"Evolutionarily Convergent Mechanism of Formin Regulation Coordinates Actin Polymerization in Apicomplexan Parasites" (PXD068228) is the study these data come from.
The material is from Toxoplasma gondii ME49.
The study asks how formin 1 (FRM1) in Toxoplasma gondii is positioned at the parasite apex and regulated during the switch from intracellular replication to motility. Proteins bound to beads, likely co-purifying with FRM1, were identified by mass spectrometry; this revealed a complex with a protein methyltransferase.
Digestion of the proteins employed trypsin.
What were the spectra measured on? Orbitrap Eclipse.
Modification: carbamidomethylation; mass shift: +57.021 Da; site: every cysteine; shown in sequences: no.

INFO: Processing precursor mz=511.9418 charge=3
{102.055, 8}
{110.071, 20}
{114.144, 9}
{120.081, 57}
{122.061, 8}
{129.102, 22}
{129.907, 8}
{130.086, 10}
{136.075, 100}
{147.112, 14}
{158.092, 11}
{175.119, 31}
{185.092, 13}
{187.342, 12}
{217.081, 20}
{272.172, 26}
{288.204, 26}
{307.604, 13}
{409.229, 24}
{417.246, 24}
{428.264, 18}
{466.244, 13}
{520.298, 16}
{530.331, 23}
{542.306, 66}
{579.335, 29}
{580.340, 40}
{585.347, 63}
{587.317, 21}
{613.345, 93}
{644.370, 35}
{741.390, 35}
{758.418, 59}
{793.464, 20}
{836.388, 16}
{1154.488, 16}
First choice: RISANAYNNLEIR, 0.99
Chemical formula: C65H108N22O21
Monoisotopic mass: 1532.8059 Da
Matched intensity: 58%
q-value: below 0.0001
Protein's organism: Toxoplasma gondii
Precursor neutral mass: 1532.804 Da
Order not shown by the fragments: R1-A4
Peaks accounted for:
136.075,immonium Y
613.345,b6
542.306,b5
585.347,a6
758.418,y6
644.370,y5
741.390,y6-NH3
175.119,y1
288.204,y2
417.246,y3
530.331,y4
428.264,b4
158.092,y1-NH3
102.055,immonium E